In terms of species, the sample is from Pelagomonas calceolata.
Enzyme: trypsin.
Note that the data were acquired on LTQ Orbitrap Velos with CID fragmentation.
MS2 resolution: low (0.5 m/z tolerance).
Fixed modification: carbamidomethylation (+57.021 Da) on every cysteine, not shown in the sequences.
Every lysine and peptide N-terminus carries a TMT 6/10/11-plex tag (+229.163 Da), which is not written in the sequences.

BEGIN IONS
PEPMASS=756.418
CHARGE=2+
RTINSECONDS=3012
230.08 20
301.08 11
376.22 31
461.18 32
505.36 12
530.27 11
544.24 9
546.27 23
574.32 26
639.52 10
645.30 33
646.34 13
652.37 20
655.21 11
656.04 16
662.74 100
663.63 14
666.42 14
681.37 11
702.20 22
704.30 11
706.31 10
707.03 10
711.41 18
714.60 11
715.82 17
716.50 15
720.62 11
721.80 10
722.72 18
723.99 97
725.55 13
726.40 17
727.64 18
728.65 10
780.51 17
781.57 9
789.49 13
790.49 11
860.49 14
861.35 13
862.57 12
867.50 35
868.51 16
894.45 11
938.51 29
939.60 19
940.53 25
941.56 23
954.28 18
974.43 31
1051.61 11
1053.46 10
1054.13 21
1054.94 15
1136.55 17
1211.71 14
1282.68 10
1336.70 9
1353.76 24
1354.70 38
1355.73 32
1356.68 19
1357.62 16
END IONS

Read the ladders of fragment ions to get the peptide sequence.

From precursor m/z 756.418 and charge 2+, the neutral mass comes to 1510.821 Da.

From a start of water plus a proton (19.018), the y ions read from the C-terminal end:
y1 376.22: +357.20 = K(+229.16)
y2 505.36: +129.14 = E
y3 652.37: +147.01 = F
y? 780.51: +128.14 = a gap consistent with Q, or A + G
y? 867.50: +86.99 = S
y? 938.51: +71.01 = A
y? 1051.61: +113.10 = L/I
y? 1211.71: +160.10 = C(+57.02)
From the last y ion to the intact peptide (MH+): 300.12 = A with the terminal +229.16

b series from the N-terminal end, starting value H+ (1.007):
b1 301.08: +300.07 = A with the terminal +229.16
b2 461.18: +160.10 = C(+57.02)
b3 574.32: +113.14 = L/I
b4 645.30: +70.98 = A
b6 789.49: +144.19 = a gap consistent with G + S
b7 860.49: +71.00 = A
b9 1136.55: +276.06 = a gap consistent with E + F, or E + M(+15.99), or L/I + Y
Last b ion to MH+ minus water: 357.27 = K(+229.16)

Joining the ladders at b 789.49 and y 780.51: 57.16 = G

The peptide in the match is ACLASGAFEK, at 1510.822 Da by calculation. Telling L from I takes more than these masses.

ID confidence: 99%
Interpreted peaks: b1 = 301.08 | y1 = 376.22 | b2 = 461.18 | y2 = 505.36 | a3 = 546.27 | b3 = 574.32 | b4 = 645.30 | b4 13C = 646.34 | y3 = 652.37 | y5 = 780.51 | y5 13C = 781.57 | b6 = 789.49 | b7 = 860.49 | y6 = 867.50 | y6 13C = 868.51 | y7 = 938.51 | y7 13C = 939.60 | y8 = 1051.61 | b9 = 1136.55 | y9 = 1211.71